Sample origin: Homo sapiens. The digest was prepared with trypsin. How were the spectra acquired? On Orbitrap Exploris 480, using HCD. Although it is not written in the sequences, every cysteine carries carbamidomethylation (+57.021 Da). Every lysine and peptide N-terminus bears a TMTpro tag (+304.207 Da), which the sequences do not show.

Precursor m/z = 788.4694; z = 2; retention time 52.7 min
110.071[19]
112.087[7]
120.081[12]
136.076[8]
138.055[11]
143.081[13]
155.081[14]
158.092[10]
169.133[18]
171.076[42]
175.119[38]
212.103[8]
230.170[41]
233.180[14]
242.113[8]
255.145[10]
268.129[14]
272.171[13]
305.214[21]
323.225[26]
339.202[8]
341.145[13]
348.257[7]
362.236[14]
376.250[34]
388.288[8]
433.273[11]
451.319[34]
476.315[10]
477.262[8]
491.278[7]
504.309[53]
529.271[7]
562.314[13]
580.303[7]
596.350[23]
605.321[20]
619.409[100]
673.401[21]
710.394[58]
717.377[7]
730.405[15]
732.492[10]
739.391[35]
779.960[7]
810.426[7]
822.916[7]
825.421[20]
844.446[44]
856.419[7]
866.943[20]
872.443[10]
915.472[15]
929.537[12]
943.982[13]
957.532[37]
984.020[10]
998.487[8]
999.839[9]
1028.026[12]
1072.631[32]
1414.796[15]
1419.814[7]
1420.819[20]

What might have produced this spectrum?
AQPENIPAK
How sure: 99%

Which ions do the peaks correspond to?
619.409 → y3
504.309 → b2
844.446 → b5
957.532 → b6
376.250 → b1
451.319 → y1
1072.631 → y7
305.214 → tag ion
730.405 → b4
341.145 → int(PEN)
929.537 → a6
732.492 → y4
476.315 → a2
348.257 → a1
779.960 → prec-NH3(2+)

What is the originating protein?
Collagen alpha-2(I) chain (COL1A2, P08123), residues 1206 to 1214.

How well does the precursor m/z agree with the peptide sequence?
That is an error of -2.2 ppm, since the calculated m/z is 788.4711.